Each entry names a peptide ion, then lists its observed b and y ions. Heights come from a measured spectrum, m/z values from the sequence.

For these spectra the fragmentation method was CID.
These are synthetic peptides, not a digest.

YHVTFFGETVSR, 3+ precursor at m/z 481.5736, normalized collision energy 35
151.0684 / 1 = b2 2+; 175.1190 / 56 = y1; 181.1133 / 6 = y3 2+; 200.6026 / 2 = b3 2+; 231.6372 / 142 = y4 2+; 251.1264 / 3 = b4 2+;
262.1510 / 581 = y2; 296.1585 / 73 = y5 2+; 301.1295 / 236 = b2; 324.6606 / 153 = b5 2+; 324.6692 / 153 = y6 2+; 361.2194 / 616 = y3;
398.1949 / 1000 = b6 2+; 398.2034 / 1000 = y7 2+; 400.1979 / 101 = b3; 426.7056 / 401 = b7 2+; 462.2671 / 836 = y4; 471.7376 / 40 = y8 2+;
491.2269 / 462 = b8 2+; 501.2456 / 61 = b4; 522.2615 / 25 = y9 2+; 541.7507 / 591 = b9 2+; 571.7957 / 20 = y10 2+; 591.2849 / 539 = b10 2+;
591.3097 / 539 = y5; 634.8010 / 167 = b11 2+; 640.3251 / 4 = y11 2+; 648.3140 / 989 = b5; 648.3311 / 989 = y6; 795.3824 / 591 = b6;
795.3995 / 591 = y7; 852.4039 / 168 = b7; 942.4680 / 1 = y8; 981.4465 / 99 = b8; 1082.4941 / 11 = b9

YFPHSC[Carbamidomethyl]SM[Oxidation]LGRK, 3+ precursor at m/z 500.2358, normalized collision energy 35
147.1128 / 1 = y1; 152.1106 / 1 = y2 2+; 237.1634 / 2 = y4 2+; 273.1290 / 1 = b4 2+; 303.2139 / 2 = y2; 310.6811 / 1 = y5 2+;
311.1390 / 82 = b2; 354.1971 / 3 = y6 2+; 360.2354 / 7 = y3; 408.1918 / 4 = b3; 440.1763 / 6 = b7 2+; 473.3195 / 25 = y4;
513.6940 / 4 = b8 2+; 545.2507 / 5 = b4; 546.2579 / 33 = y9 2+; 570.2361 / 2 = b9 2+; 594.7842 / 1000 = y10 2+; 598.7468 / 2 = b10 2+;
620.3549 / 5 = y5; 632.2827 / 3 = b5; 668.3185 / 24 = y11 2+; 676.7974 / 21 = b11 2+; 792.3134 / 1 = b6; 867.4175 / 1 = y7;
879.3454 / 1 = b7; 954.4495 / 7 = y8; 1026.3809 / 1 = b8; 1091.5084 / 1 = y9

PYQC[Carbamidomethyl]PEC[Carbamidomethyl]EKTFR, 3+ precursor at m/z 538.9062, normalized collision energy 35
175.1190 / 20 = y1; 212.1212 / 2 = y3 2+; 261.1234 / 227 = b2; 276.1686 / 16 = y4 2+; 322.1874 / 29 = y2; 340.6899 / 4 = y5 2+;
389.1819 / 177 = b3; 420.7053 / 191 = y6 2+; 423.2350 / 136 = y3; 485.2266 / 52 = y7 2+; 533.7529 / 148 = y8 2+; 549.2126 / 93 = b4;
551.3300 / 98 = y4; 613.7682 / 857 = y9 2+; 646.2654 / 11 = b5; 647.2656 / 23 = b10 2+; 677.7975 / 1000 = y10 2+; 680.3726 / 67 = y5;
759.3292 / 943 = y11 2+; 775.3079 / 50 = b6; 840.4033 / 110 = y6; 935.3386 / 7 = b7; 969.4459 / 12 = y7; 1064.3812 / 17 = b8;
1066.4987 / 155 = y8; 1226.5293 / 15 = y9

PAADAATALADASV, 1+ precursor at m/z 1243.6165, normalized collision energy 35
355.1612 / 81 = b4; 391.1823 / 3 = y4; 426.1983 / 59 = b5; 462.2195 / 8 = y5; 497.2354 / 103 = b6; 575.3035 / 13 = y6;
598.2831 / 91 = b7; 646.3406 / 8 = y7; 669.3203 / 254 = b8; 747.3883 / 45 = y8; 782.4043 / 483 = b9; 818.4254 / 21 = y9;
853.4414 / 508 = b10; 889.4625 / 33 = y10; 968.4683 / 1000 = b11; 1004.4895 / 11 = y11; 1039.5055 / 891 = b12; 1075.5266 / 14 = y12;
1126.5375 / 710 = b13; 1146.5637 / 5 = y13

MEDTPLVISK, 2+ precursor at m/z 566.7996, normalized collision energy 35
234.1448 / 105 = y2; 261.0904 / 266 = b2; 280.1943 / 2 = y5 2+; 328.7207 / 12 = y6 2+; 347.2289 / 187 = y3; 376.1173 / 110 = b3;
379.2445 / 2 = y7 2+; 446.2973 / 54 = y4; 477.1650 / 177 = b4; 501.2793 / 18 = y9 2+; 559.3813 / 25 = y5; 574.2177 / 3 = b5;
656.4341 / 412 = y6; 687.3018 / 33 = b6; 757.4818 / 180 = y7; 786.3702 / 127 = b7; 872.5088 / 1000 = y8; 899.4543 / 139 = b8;
986.4863 / 22 = b9; 1001.5513 / 238 = y9

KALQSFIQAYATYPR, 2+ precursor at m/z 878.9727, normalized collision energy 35
272.1717 / 110 = y2; 313.2234 / 41 = b3; 394.7369 / 8 = b7 2+; 421.2138 / 4 = y7 2+; 435.2350 / 170 = y3; 441.2820 / 44 = b4;
485.2431 / 22 = y8 2+; 494.2847 / 26 = b9 2+; 528.3140 / 34 = b5; 536.2827 / 212 = y4; 541.7851 / 24 = y9 2+; 607.3198 / 444 = y5;
615.3193 / 22 = y10 2+; 661.8588 / 31 = b12 2+; 675.3824 / 172 = b6; 722.8646 / 16 = y12 2+; 743.3904 / 29 = b13 2+; 770.3832 / 585 = y6;
779.4066 / 42 = y13 2+; 788.4665 / 351 = b7; 841.4203 / 598 = y7; 916.5251 / 154 = b8; 969.4789 / 1000 = y8; 987.5622 / 116 = b9;
1082.5629 / 682 = y9; 1150.6255 / 226 = b10; 1221.6626 / 119 = b11; 1229.6313 / 401 = y10; 1316.6633 / 802 = y11; 1322.7103 / 122 = b12;
1444.7219 / 295 = y12; 1485.7737 / 199 = b13; 1557.8060 / 101 = y13; 1582.8264 / 22 = b14; 1628.8431 / 117 = y14

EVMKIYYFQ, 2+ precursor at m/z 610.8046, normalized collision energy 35
229.1183 / 58 = b2; 294.1448 / 215 = y2; 301.1725 / 10 = b5 2+; 360.1588 / 57 = b3; 431.2289 / 15 = y6 2+; 457.2082 / 430 = y3;
464.2359 / 80 = b7 2+; 488.2537 / 120 = b4; 537.7701 / 208 = b8 2+; 546.2833 / 38 = y8 2+; 601.3378 / 1000 = b5; 620.2715 / 146 = y4;
733.3555 / 96 = y5; 764.4011 / 279 = b6; 861.4505 / 84 = y6; 927.4645 / 233 = b7; 992.4910 / 147 = y7; 1074.5328 / 230 = b8;
1091.5594 / 11 = y8

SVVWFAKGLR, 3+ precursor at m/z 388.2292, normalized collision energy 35
144.6051 / 1 = y2 2+; 173.1159 / 1 = y3 2+; 175.1190 / 2 = y1; 187.1077 / 163 = b2; 237.1634 / 2 = y4 2+; 272.6819 / 3 = y5 2+;
286.1761 / 16 = b3; 288.2030 / 1 = y2; 345.2245 / 7 = y3; 346.2161 / 8 = y6 2+; 439.2558 / 70 = y7 2+; 472.2554 / 2 = b4;
473.3195 / 2 = y4; 488.7900 / 1000 = y8 2+; 538.3242 / 12 = y9 2+; 544.3566 / 2 = y5; 619.3239 / 1 = b5; 690.3610 / 1 = b6;
691.4250 / 4 = y6

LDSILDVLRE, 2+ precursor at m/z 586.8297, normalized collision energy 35
229.1183 / 139 = b2; 304.1616 / 371 = y2; 316.1503 / 100 = b3; 316.1741 / 100 = y5 2+; 417.2456 / 353 = y3; 429.2344 / 188 = b4;
429.2582 / 188 = y7 2+; 472.7742 / 78 = y8 2+; 513.3031 / 894 = b9 2+; 516.3140 / 198 = y4; 530.2877 / 18 = y9 2+; 542.3184 / 226 = b5;
631.3409 / 704 = y5; 657.3454 / 132 = b6; 744.4250 / 1000 = y6; 756.4138 / 198 = b7; 857.5091 / 102 = y7; 869.4979 / 229 = b8;
944.5411 / 350 = y8; 1025.5990 / 292 = b9; 1059.5681 / 27 = y9